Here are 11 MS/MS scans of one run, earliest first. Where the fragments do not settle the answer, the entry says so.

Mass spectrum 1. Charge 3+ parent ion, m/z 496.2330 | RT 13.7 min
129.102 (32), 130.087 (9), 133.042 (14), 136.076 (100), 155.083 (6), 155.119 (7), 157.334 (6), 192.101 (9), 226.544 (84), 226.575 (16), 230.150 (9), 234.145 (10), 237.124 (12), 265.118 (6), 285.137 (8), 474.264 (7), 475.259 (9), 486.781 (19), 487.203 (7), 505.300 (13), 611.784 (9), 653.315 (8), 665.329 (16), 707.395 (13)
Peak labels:
234.145	y(2) +SK
505.300	y(5) +GTL
665.329	y(6) +C(+57.02)
611.784	y(11)++
265.118	b(2) +YT
129.102	y(1)-H2O
130.087	y(1)-NH3
653.315	y(12)-H2O++
237.124	a(2)
230.150	internal TK
133.042	C(cam) immonium
136.076	Y immonium
Candidate: YTKQDGEC(+57.02)GTLSK
Probability: 90%
Precursor mass error: +0.1 ppm
Neutral mass: 1485.677 Da
Order taken from the database: Y1-T2, K3-E7, G9-L11, S12-K13

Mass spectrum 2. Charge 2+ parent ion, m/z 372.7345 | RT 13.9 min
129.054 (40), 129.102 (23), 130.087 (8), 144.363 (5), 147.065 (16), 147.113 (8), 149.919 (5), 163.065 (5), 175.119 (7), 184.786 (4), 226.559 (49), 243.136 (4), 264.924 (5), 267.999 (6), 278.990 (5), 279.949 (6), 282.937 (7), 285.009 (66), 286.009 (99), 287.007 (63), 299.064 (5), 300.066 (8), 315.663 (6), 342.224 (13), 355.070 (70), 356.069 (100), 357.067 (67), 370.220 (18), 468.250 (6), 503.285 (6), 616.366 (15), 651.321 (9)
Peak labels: none made
Candidate: none found
Neutral mass: 743.454 Da

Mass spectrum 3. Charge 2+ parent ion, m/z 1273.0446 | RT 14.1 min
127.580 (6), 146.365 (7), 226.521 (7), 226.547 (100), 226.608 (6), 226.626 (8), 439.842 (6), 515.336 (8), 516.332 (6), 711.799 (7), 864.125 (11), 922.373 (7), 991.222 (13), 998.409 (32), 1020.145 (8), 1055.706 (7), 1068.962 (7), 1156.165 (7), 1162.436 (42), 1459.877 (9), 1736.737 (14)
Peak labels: none made
Candidate: none found
Neutral mass: 2544.075 Da

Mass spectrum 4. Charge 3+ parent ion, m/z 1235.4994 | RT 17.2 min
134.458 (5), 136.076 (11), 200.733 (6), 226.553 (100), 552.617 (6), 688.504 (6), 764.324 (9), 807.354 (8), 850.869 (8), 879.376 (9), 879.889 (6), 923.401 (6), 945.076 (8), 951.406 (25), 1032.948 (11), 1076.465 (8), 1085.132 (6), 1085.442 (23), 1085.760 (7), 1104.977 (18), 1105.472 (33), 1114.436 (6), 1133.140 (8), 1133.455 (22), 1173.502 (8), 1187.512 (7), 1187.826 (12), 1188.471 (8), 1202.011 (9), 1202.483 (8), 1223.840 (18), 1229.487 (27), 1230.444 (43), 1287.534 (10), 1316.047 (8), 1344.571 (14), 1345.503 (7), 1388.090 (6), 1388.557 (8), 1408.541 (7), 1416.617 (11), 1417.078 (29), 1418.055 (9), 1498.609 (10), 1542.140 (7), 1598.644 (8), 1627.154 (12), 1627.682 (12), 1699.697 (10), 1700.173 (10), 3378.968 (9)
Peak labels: none made
Candidate: unknown
Neutral mass: 3703.476 Da

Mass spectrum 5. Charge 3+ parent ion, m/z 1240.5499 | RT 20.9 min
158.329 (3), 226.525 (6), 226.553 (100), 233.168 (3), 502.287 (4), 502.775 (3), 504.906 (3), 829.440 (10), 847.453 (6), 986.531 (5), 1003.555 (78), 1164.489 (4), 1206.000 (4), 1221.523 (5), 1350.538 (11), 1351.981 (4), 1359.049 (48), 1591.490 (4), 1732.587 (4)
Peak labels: none made
Candidate: none found
Neutral mass: 3718.628 Da

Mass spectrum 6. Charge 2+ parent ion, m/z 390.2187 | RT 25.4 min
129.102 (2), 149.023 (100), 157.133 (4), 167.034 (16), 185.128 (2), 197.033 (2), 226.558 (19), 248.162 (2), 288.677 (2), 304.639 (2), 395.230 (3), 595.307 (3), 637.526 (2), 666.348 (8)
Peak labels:
248.162	y(2) +TK
395.230	y(3) +F
595.307	y(5) +AE
666.348	y(6) +A
185.128	b(2) +IA
129.102	y(1)-H2O
157.133	a(2)
Candidate: IAAEFTK
Probability: 90%
Precursor mass error: +0.4 ppm
Neutral mass: 778.423 Da
Order taken from the database: A3-E4, T6-K7

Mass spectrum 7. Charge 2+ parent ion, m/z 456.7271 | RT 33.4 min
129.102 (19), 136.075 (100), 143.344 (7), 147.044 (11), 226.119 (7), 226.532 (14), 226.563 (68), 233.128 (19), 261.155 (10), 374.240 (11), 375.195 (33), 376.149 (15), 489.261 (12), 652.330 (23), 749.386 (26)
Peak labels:
261.155	y(2) +NK
374.240	y(3) +L
489.261	y(4) +D
652.330	y(5) +Y
749.386	y(6) +P
375.195	y(6)++
129.102	y(1)-H2O
233.128	a(2)
376.149	internal PYD
136.075	Y immonium
Candidate: YPYDLNK
Probability: 99%
Precursor mass error: +0.8 ppm
Neutral mass: 911.440 Da
Order taken from the database: N6-K7

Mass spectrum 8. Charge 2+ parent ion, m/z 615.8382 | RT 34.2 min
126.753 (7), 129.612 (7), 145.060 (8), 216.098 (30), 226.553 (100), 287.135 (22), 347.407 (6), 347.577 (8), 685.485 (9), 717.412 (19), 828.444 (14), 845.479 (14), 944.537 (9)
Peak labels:
717.412	y(7)
845.479	y(8) +Q
944.537	y(9) +V
145.060	b(2) +SG
216.098	b(3) +A
287.135	b(4) +A
828.444	y(8)-NH3
Candidate: SGAAVQGATVELK
Probability: 90%
Precursor mass error: +0.2 ppm
Neutral mass: 1229.662 Da
Order taken from the database: S1-G2, G7-K13

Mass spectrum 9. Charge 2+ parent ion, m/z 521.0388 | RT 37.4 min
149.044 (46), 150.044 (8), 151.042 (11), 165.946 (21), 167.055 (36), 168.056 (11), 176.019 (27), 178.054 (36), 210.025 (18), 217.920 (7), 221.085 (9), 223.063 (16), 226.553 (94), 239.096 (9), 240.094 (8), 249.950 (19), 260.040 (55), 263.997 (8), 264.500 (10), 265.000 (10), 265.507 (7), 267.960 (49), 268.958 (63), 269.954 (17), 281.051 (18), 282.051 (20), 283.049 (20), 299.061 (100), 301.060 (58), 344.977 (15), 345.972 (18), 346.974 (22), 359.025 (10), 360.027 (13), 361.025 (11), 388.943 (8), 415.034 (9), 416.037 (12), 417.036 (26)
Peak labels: none made
Candidate: not identified
Neutral mass: 1040.063 Da

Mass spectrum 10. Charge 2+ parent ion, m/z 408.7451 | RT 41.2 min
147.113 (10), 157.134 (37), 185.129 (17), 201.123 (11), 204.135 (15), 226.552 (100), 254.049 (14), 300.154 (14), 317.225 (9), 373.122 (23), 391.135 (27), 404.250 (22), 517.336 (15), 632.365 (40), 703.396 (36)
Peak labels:
147.113	y(1) +K
204.135	y(2) +G
404.250	y(4) +SL
517.336	y(5) +I
632.365	y(6) +D
703.396	y(7) +A
185.129	b(2) +LA
300.154	b(3) +D
157.134	a(2)
201.123	internal IS
Candidate: LADISLGK
Probability: 95%
Precursor mass error: +0.5 ppm
Neutral mass: 815.476 Da
Order taken from the database: S5-L6

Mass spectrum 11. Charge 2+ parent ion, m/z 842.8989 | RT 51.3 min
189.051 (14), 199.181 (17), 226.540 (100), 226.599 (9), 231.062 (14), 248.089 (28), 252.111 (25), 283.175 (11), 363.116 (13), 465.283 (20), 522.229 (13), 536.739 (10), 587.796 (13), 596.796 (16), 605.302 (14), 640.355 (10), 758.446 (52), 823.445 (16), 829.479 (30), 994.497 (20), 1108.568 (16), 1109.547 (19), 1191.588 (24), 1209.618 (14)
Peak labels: none made
Candidate: not identified
Neutral mass: 1683.783 Da

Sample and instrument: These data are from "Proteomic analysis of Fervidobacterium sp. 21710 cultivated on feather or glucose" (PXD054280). The sample: organism: Fervidobacterium sp; strain: DSM 21710; genome: CP126500. Protease used: trypsin. The measurements were made on Orbitrap Exploris 480.